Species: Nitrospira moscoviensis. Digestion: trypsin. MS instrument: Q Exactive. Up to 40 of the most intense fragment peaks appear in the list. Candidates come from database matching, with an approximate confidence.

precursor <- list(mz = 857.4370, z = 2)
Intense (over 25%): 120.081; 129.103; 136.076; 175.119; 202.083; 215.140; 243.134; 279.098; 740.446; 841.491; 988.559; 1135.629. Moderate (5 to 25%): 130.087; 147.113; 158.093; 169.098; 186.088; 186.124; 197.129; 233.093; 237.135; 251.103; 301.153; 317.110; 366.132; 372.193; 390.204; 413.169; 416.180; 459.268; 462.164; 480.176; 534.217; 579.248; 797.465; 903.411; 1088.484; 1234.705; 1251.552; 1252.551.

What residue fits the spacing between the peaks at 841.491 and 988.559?
Observed difference: 147.068. Matching residue: phenylalanine (F). Residue mass: 147.068.

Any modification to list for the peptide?
None to report.

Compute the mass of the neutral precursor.
1712.859 Da, obtained as 2 × (m/z − 1.00728).

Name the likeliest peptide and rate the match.
YDSNVFFTPAIQGVR
Certainty: 99%

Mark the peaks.
immonium F 120.081
immonium Y 136.076
y1-NH3 158.093
PA internal 169.098
y1 175.119
QG internal 186.088
SN internal 202.083
a2 251.103
b2 279.098
SNV internal 301.153
DSN internal 317.110
b3 366.132
DSNV internal 416.180
y4 459.268
b4-H2O 462.164
b4 480.176
b5 579.248
y7 740.446
y8 841.491
y9 988.559
y10 1135.629
y11 1234.705

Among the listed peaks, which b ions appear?
b2, b3, b4 and b5.

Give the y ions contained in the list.
y1, y4, y7, y8, y9, y10 and y11.